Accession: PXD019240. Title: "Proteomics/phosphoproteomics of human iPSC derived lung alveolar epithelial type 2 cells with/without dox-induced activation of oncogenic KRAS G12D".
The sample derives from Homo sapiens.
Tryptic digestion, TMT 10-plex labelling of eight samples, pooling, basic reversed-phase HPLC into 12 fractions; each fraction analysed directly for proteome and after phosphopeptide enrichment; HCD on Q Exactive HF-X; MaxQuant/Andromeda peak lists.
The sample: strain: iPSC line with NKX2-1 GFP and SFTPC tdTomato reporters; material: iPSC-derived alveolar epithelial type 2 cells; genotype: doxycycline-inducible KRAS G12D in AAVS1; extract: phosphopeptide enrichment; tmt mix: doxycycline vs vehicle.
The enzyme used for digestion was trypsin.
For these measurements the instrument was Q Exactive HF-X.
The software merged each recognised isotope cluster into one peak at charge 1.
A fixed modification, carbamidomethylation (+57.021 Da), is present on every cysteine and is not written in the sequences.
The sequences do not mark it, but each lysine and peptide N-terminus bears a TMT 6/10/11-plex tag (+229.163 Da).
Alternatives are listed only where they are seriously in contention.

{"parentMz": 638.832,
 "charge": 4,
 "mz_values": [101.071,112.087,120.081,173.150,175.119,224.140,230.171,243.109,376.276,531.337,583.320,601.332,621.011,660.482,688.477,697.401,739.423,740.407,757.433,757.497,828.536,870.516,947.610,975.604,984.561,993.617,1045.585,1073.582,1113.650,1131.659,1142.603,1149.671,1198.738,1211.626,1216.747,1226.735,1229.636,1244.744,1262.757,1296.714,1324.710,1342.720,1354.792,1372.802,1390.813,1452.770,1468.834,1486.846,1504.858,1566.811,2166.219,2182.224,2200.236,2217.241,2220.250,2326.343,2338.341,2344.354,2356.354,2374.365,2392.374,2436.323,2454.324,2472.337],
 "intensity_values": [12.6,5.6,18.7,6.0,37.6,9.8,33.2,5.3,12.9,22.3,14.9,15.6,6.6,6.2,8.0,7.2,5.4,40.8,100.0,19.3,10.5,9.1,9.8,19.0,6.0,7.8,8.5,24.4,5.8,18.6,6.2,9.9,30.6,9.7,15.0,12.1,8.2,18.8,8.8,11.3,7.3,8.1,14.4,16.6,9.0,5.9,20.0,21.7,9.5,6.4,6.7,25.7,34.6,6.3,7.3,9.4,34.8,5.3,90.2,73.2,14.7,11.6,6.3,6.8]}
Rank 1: TKS[+79.9663]AFSS[+79.9663]LQNIPESLRR (possible, 40%); else TKS[+79.9663]AFS[+79.9663]SLQNIPESLRR (possible, 40%); else TKSAFS[+79.9663]S[+79.9663]LQNIPESLRR (unlikely, 15%)
The peaks do not settle the modification site.
Source protein: Protein Shroom3 (SHROOM3, Q8TF72); Precursor neutral mass: 2551.299 Da
Peaks accounted for, assuming the first:
immonium Q: 101.071
immonium R-NH3: 112.087
immonium F: 120.081
y1: 175.119
whole tag: 230.171
y4: 531.337
int PESLR: 583.320
a2: 660.482
b2: 688.477
y6-H2O: 739.423
y6-NH3: 740.407
y6: 757.433
b3-H3PO4: 757.497
b4-H3PO4: 828.536
y7: 870.516
b5-H3PO4: 975.604
y8: 984.561
a5: 1045.585
b5: 1073.582
b6-H2O: 1142.603
b7-H3PO4: 1229.636
b8-H3PO4: 1342.720